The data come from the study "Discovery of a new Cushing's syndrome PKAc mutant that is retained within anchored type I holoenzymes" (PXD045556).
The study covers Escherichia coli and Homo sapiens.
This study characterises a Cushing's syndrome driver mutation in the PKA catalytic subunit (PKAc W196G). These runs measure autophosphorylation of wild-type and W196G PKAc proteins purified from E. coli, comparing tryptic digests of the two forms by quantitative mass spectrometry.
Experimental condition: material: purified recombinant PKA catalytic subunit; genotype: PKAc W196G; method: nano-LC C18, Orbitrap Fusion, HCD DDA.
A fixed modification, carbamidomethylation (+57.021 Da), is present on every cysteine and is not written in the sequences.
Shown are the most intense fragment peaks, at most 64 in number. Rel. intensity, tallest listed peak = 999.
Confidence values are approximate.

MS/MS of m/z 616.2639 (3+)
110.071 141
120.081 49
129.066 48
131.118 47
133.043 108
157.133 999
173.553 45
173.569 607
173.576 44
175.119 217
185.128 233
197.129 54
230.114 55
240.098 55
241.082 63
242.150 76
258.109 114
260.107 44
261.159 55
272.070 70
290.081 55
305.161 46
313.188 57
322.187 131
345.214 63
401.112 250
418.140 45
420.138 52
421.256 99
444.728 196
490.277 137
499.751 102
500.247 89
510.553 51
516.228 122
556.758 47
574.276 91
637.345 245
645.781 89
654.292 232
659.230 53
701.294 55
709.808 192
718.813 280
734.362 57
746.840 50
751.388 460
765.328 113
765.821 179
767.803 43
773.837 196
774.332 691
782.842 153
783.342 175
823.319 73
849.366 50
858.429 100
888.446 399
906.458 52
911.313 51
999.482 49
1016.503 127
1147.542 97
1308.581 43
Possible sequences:
1. ALQECMQHNFS[+79.9663]VFR - 99%
Formula: C76H116N23O25PS2 | Theoretical neutral mass: 1845.7692 Da | Bond coverage: 6 of 13 | Order not shown by the fragments: A1-L2, E4-H8, N9-S11
Labelled peaks: 110.07 -> imm. H | 120.08 -> imm. F | 133.04 -> imm. C(cam) | 157.13 -> a2 | 175.12 -> y1 | 185.13 -> b2 | 230.11 -> QE-CO internal | 240.10 -> QE-H2O internal | 242.15 -> LQ internal | 258.11 -> QE internal | 260.11 -> MQ internal | 272.07 -> EC-H2O internal | 290.08 -> EC internal | 305.16 -> y2-NH3 | 313.19 -> b3 | 322.19 -> y2 | 418.14 -> QEC internal | 420.14 -> CMQ internal | 421.26 -> y3 | 444.73 -> y7-H3PO4 2+ | 490.28 -> y4-H3PO4 | 574.28 -> y9-H3PO4 2+ | 637.35 -> y5-H3PO4 | 654.29 -> y10-H3PO4 2+ | 718.81 -> y11-H3PO4 2+ | 751.39 -> y6-H3PO4 | 767.80 -> y11 2+ | 782.84 -> y12-H3PO4 2+ | 783.34 -> y12-H3PO4 2+ 13C | 823.32 -> y12-NH3 2+ | 849.37 -> y6 | 888.45 -> y7-H3PO4 | 1016.50 -> y8-H3PO4 | 1147.54 -> y9-H3PO4